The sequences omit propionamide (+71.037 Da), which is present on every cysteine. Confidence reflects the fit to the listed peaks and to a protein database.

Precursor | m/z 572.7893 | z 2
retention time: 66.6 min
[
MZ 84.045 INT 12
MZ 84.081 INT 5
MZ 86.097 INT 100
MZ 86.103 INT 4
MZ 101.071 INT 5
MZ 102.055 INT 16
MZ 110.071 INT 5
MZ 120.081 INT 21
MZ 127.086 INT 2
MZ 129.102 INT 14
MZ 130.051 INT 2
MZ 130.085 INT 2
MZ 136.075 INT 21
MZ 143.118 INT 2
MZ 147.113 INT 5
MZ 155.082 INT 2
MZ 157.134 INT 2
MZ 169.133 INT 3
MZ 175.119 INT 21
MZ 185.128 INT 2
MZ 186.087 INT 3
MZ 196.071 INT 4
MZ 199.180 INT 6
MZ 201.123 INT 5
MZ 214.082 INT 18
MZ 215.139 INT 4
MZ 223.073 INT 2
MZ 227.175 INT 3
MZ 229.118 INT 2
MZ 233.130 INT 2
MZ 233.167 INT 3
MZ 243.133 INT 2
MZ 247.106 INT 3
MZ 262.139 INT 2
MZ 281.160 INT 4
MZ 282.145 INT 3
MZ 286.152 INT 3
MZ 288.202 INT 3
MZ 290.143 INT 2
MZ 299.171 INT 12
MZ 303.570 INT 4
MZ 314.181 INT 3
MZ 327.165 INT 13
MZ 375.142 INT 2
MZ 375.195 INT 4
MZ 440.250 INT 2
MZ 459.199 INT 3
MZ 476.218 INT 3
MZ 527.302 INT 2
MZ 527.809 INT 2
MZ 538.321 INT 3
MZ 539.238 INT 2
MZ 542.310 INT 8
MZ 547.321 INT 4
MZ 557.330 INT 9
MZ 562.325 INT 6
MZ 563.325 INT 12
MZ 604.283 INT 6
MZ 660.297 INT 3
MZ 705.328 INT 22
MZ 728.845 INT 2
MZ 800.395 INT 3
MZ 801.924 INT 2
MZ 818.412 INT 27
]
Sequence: [Formyl]-NAILTQWDR (high)
Chemical formula: C50H77N15O16; Precursor error: -2.8 ppm; Cleavages seen: 7 of 8; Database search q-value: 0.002; Precursor neutral mass: 1143.564 Da; Stretches of unproven order: N1-A2
Assignments: 84.045 is imm(Q-NH3); 86.097 is imm(L/I); 101.071 is imm(Q); 157.134 is AI-CO internal; 175.119 is y1; 185.128 is AI internal; 186.087 is a2; 196.071 is b2-H2O; 199.180 is IL-CO internal; 214.082 is b2; 215.139 is LT internal; 227.175 is IL internal; 290.143 is y2; 299.171 is a3; 327.165 is b3; 440.250 is b4; 459.199 is y3-NH3; 476.218 is y3; 604.283 is y4; 705.328 is y5; 800.395 is y6-H2O; 818.412 is y6

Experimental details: The sample comes from Bos taurus. Conditions of this sample: strain: German Holstein; material: kidney cortex and medulla; medium: total mixed ration, 15% crude protein. The digest was prepared with trypsin. The instrument was Q Exactive HF.